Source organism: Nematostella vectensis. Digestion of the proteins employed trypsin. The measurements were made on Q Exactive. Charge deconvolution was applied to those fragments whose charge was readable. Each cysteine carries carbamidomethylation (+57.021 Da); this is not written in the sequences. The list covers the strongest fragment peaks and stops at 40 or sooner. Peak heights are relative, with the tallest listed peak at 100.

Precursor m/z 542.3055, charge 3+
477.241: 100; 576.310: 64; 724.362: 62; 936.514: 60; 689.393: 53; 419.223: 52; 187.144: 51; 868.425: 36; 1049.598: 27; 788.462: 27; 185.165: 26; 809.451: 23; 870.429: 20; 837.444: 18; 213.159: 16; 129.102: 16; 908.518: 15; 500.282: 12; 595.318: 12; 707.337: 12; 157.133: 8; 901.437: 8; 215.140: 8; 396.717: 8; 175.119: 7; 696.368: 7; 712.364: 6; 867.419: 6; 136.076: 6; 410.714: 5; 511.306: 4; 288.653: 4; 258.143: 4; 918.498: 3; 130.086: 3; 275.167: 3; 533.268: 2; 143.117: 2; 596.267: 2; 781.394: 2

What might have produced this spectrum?
KSEIHEIVLVGGSTR
Confidence in the match: 0.99

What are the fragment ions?
y1 at 175.119; internal IV-CO at 185.165; internal IV at 213.159; b7-NH3 2+ at 410.714; b7 2+ at 419.223; y5 at 477.241; y6 at 576.310; b5 at 595.318; y7 at 689.393; a6 at 696.368; b6-NH3 at 707.337; b6 at 724.362; y8 at 788.462; a7 at 809.451; b7 at 837.444; a8 at 908.518; b8-H2O at 918.498; b8 at 936.514; b9 at 1049.598

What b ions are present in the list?
b5, b6, b7, b8 and b9.

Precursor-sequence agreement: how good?
Since the calculated m/z is 542.3054, the error works out to +0.2 ppm.

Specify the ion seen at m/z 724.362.
Identity of m/z 724.362: b6 - the first 6 residues (KSEIHE), charge 1+.